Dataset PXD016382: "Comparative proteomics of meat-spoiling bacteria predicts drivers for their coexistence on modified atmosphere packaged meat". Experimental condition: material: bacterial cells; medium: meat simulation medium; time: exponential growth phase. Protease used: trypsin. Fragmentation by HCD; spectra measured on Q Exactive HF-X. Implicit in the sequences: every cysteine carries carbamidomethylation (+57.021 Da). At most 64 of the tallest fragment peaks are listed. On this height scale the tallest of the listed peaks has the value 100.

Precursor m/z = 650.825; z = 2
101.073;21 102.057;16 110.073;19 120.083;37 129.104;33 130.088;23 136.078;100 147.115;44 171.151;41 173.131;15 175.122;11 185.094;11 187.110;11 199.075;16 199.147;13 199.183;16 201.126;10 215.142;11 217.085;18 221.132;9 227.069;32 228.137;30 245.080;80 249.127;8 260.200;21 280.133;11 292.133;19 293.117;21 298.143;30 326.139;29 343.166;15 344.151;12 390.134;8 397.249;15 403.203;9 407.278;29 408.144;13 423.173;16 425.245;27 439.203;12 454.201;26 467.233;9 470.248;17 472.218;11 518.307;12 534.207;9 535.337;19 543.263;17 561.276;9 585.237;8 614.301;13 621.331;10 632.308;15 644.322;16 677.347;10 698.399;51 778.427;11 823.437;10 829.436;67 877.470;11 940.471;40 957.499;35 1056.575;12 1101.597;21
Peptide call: EDVQMYQFLK
Match probability: 0.99
Mods: none; Chemical formula: C59H89N13O18S; Calculated monoisotopic mass: 1299.6169 Da; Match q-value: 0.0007; Protein: Probable GTP-binding protein EngB (yihA, A0AAW9K4M4); Location: 122-131; Neutral mass: 1299.635 Da; Order not shown by the fragments: E1-D2, Q7-F8
Interpreted peaks:
136.078 immonium Y
245.080 b_2
829.436 y_6
698.399 y_5
147.115 y_1
940.471 y_7-17
120.083 immonium F
957.499 y_7
129.104 y_1-18
227.069 b_2-18
228.137 int VQ
326.139 b_3-18
454.201 b_4-18
130.088 y_1-17
260.200 y_2
101.073 immonium Q
535.337 y_4
292.133 int YQ
217.085 a_2
102.057 a_1
423.173 int QMY
343.166 int DVQ
439.203 int YQF
518.307 y_4-17
1056.575 y_8
344.151 b_3
585.237 b_5-18